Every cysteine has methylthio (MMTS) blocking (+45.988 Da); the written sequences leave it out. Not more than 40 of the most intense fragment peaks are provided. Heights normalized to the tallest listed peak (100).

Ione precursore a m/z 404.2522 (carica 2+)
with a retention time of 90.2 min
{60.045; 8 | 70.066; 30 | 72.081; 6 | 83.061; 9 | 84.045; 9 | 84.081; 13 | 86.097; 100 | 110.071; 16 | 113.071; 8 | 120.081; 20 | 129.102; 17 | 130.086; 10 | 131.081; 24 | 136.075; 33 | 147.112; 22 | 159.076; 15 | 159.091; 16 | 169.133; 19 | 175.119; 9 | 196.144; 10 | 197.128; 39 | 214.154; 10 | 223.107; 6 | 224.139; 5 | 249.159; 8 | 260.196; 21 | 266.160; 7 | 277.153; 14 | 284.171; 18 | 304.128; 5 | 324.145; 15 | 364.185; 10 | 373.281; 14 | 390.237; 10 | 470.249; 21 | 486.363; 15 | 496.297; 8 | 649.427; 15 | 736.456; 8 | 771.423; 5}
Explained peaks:
147.11: y1
260.20: y2
373.28: y3
486.36: y4
649.43: y5
736.46: y6
159.08: b2
129.10: y1-H2O
130.09: y1-NH3
304.13: b3-H2O
131.08: a2
249.16: internal-YL-CO
277.15: internal-YL
364.19: internal-SYL
390.24: internal-YLL
60.05: immonium S
84.08: immonium K-NH3
86.10: immonium L/I
136.08: immonium Y
Potential peptides:
#1 ASYLLLK | secure, 99%
Modifications: none
Formula: C39H66N8O10
Precursor mass error: -0.4 ppm
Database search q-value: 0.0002
From protein: Ribosome biogenesis protein MAK21 (MAK21, Q12176)
Location: 431-437
Neutral mass: 806.490 Da
Order not fixed by the main ion series: none

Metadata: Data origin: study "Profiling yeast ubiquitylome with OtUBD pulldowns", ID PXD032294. The sample derives from Saccharomyces cerevisiae. Conditions of this sample: material: whole cell lysate, affinity pulldown eluate; medium: YPD; time: mid-exponential phase. The sample was digested using trypsin. Spectra were acquired on Q Exactive.